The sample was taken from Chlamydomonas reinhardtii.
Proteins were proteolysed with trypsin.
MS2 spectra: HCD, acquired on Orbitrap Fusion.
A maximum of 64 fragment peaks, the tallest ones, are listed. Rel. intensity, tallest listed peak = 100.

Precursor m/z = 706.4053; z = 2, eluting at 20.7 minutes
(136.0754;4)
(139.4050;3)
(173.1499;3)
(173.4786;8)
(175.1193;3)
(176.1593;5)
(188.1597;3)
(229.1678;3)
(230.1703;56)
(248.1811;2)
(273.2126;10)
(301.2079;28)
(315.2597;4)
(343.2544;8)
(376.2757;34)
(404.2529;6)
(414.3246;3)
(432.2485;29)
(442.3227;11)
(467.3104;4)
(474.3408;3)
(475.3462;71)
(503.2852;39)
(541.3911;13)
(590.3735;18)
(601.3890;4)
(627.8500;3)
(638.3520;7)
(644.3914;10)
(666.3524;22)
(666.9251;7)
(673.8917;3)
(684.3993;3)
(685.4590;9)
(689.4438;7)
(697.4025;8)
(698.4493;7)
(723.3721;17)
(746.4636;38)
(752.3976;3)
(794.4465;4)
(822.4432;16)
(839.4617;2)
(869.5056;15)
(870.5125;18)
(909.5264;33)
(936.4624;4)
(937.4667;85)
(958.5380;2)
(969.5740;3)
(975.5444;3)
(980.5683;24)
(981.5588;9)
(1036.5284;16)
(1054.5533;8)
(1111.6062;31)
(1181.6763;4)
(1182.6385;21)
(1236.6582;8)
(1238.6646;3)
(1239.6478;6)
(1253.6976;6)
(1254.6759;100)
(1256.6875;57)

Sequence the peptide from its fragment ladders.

The precursor sits at m/z 706.4053 with charge 2+, so the neutral mass is 1410.796 Da.

Beginning at water plus a proton (19.018), read the y ions from the C-terminus:
y1 376.2757: +357.2579 = K(+229.16)
y2 475.3462: +99.0705 = V
y3 590.3735: +115.0273 = D
y4 689.4438: +99.0703 = V
y5 746.4636: +57.0198 = G
y6 909.5264: +163.0628 = Y
y7 980.5683: +71.0419 = A
y8 1111.6062: +131.0379 = M
The gap from the last y ion to the whole peptide (MH+) is 300.20, which corresponds to A with the terminal +229.16

b ladder from the N-terminus, baseline proton = 1.007:
b1 301.2079: +300.2006 = A with the terminal +229.16
b2 432.2485: +131.0406 = M
b3 503.2852: +71.0367 = A
b4 666.3524: +163.0672 = Y
b5 723.3721: +57.0197 = G
b6 822.4432: +99.0711 = V
b7 937.4667: +115.0235 = D
b8 1036.5284: +99.0617 = V
MH+ less water exceeds the last b ion by 357.26, corresponding to K(+229.16)

The match is the peptide [TMT6plex]-AMAYGVDVK[TMT6plex]. Its calculated mass is 1410.795 Da.

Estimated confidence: 0.99
Assignments:
ion	m/z
imm. Y	136.0754
intact tag	230.1703
a1	273.2126
b1	301.2079
y1	376.2757
a2	404.2529
b2	432.2485
y2	475.3462
b3	503.2852
y3	590.3735
a4	638.3520
b4	666.3524
y4	689.4438
precursor-H2O^2	697.4025
b5	723.3721
y5	746.4636
a6	794.4465
b6	822.4432
y6	909.5264
b7	937.4667
y7	980.5683
b8	1036.5284
y8	1111.6062